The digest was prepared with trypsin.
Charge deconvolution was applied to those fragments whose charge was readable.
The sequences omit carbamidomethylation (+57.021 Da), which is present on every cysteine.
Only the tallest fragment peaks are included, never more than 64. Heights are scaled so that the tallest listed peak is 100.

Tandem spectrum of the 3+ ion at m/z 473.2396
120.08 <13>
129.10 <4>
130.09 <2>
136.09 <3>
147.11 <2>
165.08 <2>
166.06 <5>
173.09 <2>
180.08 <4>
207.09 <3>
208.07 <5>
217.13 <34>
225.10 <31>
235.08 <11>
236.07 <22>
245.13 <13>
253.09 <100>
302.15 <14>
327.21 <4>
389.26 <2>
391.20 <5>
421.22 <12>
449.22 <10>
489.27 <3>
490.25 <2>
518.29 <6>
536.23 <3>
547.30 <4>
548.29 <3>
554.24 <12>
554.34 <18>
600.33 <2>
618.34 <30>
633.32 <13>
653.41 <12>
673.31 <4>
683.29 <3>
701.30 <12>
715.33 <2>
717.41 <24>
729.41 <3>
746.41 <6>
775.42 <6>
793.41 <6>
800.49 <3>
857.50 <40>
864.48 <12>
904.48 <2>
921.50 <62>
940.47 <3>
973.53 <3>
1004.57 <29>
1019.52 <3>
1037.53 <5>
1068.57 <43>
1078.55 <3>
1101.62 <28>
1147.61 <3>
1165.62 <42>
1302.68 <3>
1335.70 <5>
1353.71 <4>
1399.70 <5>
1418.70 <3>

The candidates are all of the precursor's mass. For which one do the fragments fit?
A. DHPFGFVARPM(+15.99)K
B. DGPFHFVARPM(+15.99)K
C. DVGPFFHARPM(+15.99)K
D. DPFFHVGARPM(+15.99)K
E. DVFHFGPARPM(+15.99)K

Candidate A.

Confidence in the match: firm
Assignments: 147.11 [y1 +K]; 391.20 [y3 +PM(+15.99)]; 547.30 [y4 +R]; 618.34 [y5 +A]; 717.41 [y6 +V]; 864.48 [y7 +F]; 921.50 [y8 +G]; 1068.57 [y9 +F]; 1165.62 [y10 +P]; 1302.68 [y11 +H]; 253.09 [b2 +DH]; 554.24 [b5 +PFG]; 701.30 [b6 +F]; 129.10 [y1-H2O]; 130.09 [y1-NH3]; 554.34 [y5-CH4SO]; 653.41 [y6-CH4SO]; 857.50 [y8-CH4SO]; 904.48 [y8-NH3]; 1004.57 [y9-CH4SO]; 1101.62 [y10-CH4SO]; 235.08 [b2-H2O]; 536.23 [b5-H2O]; 683.29 [b6-H2O]; 225.10 [a2]; 673.31 [a6]; 217.13 [internal PF-CO]; 245.13 [internal PF]; 302.15 [internal PFG]; 449.22 [internal PFGF]; 548.29 [internal PFGFV]; 120.08 [imm F]